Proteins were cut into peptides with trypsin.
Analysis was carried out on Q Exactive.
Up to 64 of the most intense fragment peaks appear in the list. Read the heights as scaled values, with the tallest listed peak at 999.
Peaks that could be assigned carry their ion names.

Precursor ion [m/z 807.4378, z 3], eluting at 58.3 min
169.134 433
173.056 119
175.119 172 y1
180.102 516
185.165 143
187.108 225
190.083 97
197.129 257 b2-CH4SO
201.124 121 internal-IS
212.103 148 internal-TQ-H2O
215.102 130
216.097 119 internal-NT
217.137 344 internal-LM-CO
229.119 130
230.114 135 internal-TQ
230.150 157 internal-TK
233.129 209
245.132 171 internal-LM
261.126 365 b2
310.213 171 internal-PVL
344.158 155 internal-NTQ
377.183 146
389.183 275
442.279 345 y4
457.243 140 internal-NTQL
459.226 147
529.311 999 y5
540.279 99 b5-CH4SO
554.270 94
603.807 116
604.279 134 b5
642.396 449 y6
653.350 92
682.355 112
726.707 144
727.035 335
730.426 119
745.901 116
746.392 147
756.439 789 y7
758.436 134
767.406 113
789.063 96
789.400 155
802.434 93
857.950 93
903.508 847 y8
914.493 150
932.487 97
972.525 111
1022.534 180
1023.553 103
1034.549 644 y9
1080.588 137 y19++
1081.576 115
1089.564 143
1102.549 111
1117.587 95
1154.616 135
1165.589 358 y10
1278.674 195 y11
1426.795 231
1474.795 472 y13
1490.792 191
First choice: IM[+15.9949]NTQLTKPVLMMFNISGPIR
Conf.: very strong, 99%
Mods: oxidation on M2 | Monoisotopic mass: 2419.2790 Da | Bonds covered: 12 of 20 | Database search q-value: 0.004 | Observed mass: 2419.292 Da | Order taken from the database: I1-M2, N3-Q5, L6-K8, P9-V10, G18-I20